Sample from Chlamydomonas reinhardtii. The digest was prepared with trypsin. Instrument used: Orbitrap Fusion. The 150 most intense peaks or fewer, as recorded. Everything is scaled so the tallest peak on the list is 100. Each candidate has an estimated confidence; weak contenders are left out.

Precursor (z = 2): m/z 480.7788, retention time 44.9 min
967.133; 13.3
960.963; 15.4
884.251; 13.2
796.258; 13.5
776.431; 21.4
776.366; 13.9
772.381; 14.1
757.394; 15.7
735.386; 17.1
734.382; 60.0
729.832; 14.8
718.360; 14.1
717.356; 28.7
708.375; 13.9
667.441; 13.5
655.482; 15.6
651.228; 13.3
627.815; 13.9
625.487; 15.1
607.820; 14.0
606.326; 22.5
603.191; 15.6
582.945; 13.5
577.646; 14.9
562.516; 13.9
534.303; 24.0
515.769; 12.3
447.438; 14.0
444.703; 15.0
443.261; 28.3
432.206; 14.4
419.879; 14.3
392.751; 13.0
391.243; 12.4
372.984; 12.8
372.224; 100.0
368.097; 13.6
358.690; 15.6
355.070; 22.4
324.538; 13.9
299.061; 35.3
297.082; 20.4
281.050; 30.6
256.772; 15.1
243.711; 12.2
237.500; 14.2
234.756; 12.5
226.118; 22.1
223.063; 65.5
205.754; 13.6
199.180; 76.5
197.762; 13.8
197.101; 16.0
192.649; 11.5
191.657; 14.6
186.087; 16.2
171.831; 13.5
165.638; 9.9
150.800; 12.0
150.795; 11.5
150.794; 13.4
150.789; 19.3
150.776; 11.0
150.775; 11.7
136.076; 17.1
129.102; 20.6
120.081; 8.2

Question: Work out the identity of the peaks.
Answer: 129.102 -> y1-H2O | 136.076 -> immonium Y | 199.180 -> a2 | 372.224 -> y3 | 443.261 -> y4 | 606.326 -> y5 | 717.356 -> y6-NH3 | 718.360 -> y6-NH3 iso1 | 734.382 -> y6 | 735.386 -> y6 iso1

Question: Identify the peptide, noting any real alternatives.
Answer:
1) LLQYAPQK [high, 98%]